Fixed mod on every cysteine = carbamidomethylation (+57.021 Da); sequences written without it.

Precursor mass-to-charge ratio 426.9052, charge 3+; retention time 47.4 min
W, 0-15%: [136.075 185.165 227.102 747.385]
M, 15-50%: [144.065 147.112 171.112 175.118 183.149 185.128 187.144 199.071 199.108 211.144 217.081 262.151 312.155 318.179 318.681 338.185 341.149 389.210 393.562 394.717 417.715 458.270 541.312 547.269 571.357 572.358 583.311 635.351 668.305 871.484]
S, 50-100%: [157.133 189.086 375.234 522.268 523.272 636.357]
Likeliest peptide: IPEDQHSLLVK
Match probability: 90%
Formula: C57H95N15O18; Mass error: -3.3 ppm; Share of listed intensity explained: 11%; Organism: Cricetulus griseus; Observed mass: 1277.694 Da; Order not fixed by the main ion series: E3-V10
Annotated peaks: y1 147.11, a2 183.15, b2 211.14, y10^3+ 389.21, y10^2+ 583.31

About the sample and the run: The analysed material came from Cricetulus griseus. The study asks how lowering culture temperature changes the proteome of a monoclonal antibody-producing CHO-K1 cell line. Shake-flask cultures were grown at 37 °C, and after 48 h some flasks were shifted to 31 °C while the others stayed at 37 °C. Cells were sampled for label-free LC-MS/MS proteomics. The sample: strain: CHO-K1 (monoclonal antibody producing); material: cells; medium: SFM-II; treatment: temperature shift to 31 °C. The enzyme used for digestion was trypsin. The instrument in this experiment was Orbitrap Eclipse; ions were fragmented by HCD.